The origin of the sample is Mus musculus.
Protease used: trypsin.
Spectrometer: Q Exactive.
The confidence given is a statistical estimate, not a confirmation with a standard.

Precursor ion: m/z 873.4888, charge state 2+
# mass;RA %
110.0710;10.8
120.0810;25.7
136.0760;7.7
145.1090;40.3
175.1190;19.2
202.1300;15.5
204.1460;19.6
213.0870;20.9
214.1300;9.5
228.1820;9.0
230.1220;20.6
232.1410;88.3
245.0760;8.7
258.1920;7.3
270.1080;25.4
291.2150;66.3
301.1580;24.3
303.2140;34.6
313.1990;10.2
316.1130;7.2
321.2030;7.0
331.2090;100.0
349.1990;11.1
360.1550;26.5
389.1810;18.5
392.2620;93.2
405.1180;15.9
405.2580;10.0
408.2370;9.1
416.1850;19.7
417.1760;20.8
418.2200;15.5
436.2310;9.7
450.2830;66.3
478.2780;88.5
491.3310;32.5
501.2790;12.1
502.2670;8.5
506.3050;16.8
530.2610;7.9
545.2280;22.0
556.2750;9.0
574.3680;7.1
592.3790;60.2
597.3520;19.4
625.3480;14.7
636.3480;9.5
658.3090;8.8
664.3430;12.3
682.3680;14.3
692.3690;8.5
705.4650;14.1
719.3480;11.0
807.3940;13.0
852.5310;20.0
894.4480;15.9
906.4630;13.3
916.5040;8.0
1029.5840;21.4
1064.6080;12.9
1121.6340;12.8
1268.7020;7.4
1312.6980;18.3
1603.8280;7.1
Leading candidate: [iTRAQ4plex]-SVFFGPDFITVTK[iTRAQ4plex]
Probability correct: 0.99
Mods: an iTRAQ 4-plex tag on the N-terminus and an iTRAQ 4-plex tag on K13; Calculated monoisotopic mass: 1744.9643 Da; Error: -0.7 ppm; Intensity explained: 67%; Bonds covered: 11 of 12; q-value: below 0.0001; Observed mass: 1744.963 Da
Fragment assignments:
| m/z | ion |
|---|---|
| 291.2150 | y1 |
| 392.2620 | y2 |
| 491.3310 | y3 |
| 592.3790 | y4 |
| 705.4650 | y5 |
| 852.5310 | y6 |
| 1064.6080 | y8 |
| 1121.6340 | y9 |
| 1268.7020 | y10 |
| 232.1410 | b1 |
| 331.2090 | b2 |
| 478.2780 | b3 |
| 625.3480 | b4 |
| 682.3680 | b5 |
| 894.4480 | b7 |
| 574.3680 | y4-H2O |
| 313.1990 | b2-H2O |
| 204.1460 | a1 |
| 303.2140 | a2 |
| 450.2830 | a3 |
| 597.3520 | a4 |
| 213.0870 | int. PD |
| 270.1080 | int. GPD |
| 360.1550 | int. PDF |
| 417.1760 | int. FGPD |
| 120.0810 | Imm-F |
| 145.1090 | tag ion |